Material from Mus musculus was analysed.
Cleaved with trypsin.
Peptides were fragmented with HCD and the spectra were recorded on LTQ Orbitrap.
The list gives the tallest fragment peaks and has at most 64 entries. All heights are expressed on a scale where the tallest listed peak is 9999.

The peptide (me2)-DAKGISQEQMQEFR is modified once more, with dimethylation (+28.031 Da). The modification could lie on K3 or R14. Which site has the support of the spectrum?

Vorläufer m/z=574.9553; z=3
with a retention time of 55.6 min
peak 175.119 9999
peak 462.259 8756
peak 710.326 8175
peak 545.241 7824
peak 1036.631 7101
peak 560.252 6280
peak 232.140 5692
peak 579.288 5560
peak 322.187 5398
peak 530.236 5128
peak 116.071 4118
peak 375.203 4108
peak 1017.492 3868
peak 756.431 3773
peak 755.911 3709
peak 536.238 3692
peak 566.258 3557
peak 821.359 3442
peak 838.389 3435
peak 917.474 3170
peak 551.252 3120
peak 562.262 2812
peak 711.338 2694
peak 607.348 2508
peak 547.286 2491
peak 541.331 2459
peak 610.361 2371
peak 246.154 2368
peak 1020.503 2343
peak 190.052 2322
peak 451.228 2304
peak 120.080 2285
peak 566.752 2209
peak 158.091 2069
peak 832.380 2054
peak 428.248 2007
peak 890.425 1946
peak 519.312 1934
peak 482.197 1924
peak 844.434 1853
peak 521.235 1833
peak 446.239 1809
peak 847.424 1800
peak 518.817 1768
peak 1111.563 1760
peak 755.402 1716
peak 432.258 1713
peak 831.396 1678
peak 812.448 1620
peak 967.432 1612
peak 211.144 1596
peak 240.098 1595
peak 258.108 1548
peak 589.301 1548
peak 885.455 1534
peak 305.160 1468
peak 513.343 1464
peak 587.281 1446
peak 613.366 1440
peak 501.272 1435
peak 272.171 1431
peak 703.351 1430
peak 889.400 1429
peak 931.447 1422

The modified site is K3, giving (me2)-DAK(me2)GISQEQMQEFR. A fit to y1 at 175.119, y4 at 579.288 and y5 at 710.326 is obtained with K3 and not with R14.

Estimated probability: 90%
Ion assignments: 116.071 a1 | 120.080 Imm-F | 158.091 y1-NH3 | 175.119 y1 | 305.160 y2-NH3 | 322.187 y2 | 428.248 b4 | 451.228 y3 | 541.331 b5 | 562.262 y4-NH3 | 579.288 y4 | 610.361 b6-H2O | 710.326 y5 | 756.431 b7 | 821.359 y6-NH3 | 838.389 y6 | 885.455 b8 | 967.432 y7